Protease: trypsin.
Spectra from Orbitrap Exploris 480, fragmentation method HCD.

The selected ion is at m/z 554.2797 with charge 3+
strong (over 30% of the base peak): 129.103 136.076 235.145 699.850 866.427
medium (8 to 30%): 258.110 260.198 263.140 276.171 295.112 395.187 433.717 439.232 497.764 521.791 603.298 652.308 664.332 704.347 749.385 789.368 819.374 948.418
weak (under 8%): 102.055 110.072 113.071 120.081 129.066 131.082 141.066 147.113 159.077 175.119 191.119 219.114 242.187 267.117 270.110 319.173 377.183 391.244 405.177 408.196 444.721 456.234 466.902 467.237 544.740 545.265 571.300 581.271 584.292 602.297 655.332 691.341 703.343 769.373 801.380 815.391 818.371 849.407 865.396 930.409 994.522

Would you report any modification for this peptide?
No, none to report.

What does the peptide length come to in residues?
Residues: 16.

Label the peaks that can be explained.
175.119: y1
319.173: y3
456.234: y4
584.292: y6
655.332: y7
769.373: y8
866.427: y9
433.717: y9^2
994.522: y10
497.764: y10^2
571.300: y11^2
664.332: y13^2
699.850: y14^2
466.902: y14^3
749.385: y15^2
263.140: b2
603.298: b12^2
849.407: y9-17
691.341: y14-17^2
235.145: a2
129.066: internal AG
258.110: internal AGE
276.171: internal FK
405.177: internal AGEF
102.055: imm E
110.072: imm H
120.081: imm F
136.076: imm Y
467.237: y14^3 13C

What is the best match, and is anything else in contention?
YVAGEFKPNAGAHSGR, very strong